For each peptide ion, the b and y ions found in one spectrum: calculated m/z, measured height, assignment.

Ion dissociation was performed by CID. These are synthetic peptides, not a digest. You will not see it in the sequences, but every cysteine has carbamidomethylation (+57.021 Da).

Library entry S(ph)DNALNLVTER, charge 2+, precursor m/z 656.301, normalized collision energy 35
peak 283.033 / 50 [b2],
peak 304.162 / 90 [y2],
peak 366.206 / 10 [y6(2+)],
peak 397.076 / 150 [b3],
peak 405.209 / 999 [y3],
peak 422.748 / 90 [y7(2+)],
peak 458.267 / 40 [y8(2+)],
peak 468.113 / 400 [b4],
peak 504.278 / 529 [y4],
peak 515.288 / 120 [y9(2+)],
peak 572.801 / 280 [y10(2+)],
peak 581.197 / 310 [b5],
peak 617.362 / 450 [y5],
peak 695.240 / 80 [b6],
peak 731.405 / 689 [y6],
peak 808.324 / 180 [b7],
peak 844.489 / 430 [y7],
peak 907.392 / 130 [b8],
peak 915.526 / 240 [y8],
peak 1008.440 / 30 [b9],
peak 1029.569 / 40 [y9],
peak 1137.482 / 80 [b10]

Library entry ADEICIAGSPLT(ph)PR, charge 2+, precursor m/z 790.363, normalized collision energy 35
peak 272.172 / 290 [y2],
peak 316.114 / 30 [b3],
peak 404.192 / 50 [y7(2+)],
peak 429.198 / 60 [b4],
peak 439.710 / 20 [y8(2+)],
peak 453.186 / 130 [y3],
peak 496.252 / 50 [y9(2+)],
peak 566.270 / 50 [y4],
peak 576.268 / 60 [y10(2+)],
peak 589.229 / 70 [b5],
peak 632.810 / 80 [y11(2+)],
peak 663.323 / 999 [y5],
peak 697.331 / 80 [y12(2+)],
peak 702.313 / 330 [b6],
peak 750.355 / 500 [y6],
peak 754.844 / 60 [y13(2+)],
peak 773.350 / 569 [b7],
peak 807.376 / 609 [y7],
peak 830.371 / 120 [b8],
peak 878.413 / 440 [y8],
peak 917.403 / 360 [b9],
peak 991.497 / 160 [y9],
peak 1014.456 / 20 [b10],
peak 1127.540 / 140 [b11],
peak 1151.528 / 190 [y10],
peak 1264.612 / 20 [y11],
peak 1308.554 / 40 [b12],
peak 1405.607 / 10 [b13]

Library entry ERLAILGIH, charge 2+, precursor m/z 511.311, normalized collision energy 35
peak 156.077 / 330 [y1],
peak 269.161 / 60 [y2],
peak 286.151 / 30 [b2],
peak 326.182 / 120 [y3],
peak 377.235 / 30 [b7(2+)],
peak 433.777 / 20 [b8(2+)],
peak 439.266 / 150 [y4],
peak 446.790 / 360 [y8(2+)],
peak 470.272 / 20 [b4],
peak 552.350 / 30 [y5],
peak 583.356 / 120 [b5],
peak 623.388 / 20 [y6],
peak 696.440 / 180 [b6],
peak 736.472 / 60 [y7],
peak 753.462 / 160 [b7],
peak 866.546 / 999 [b8]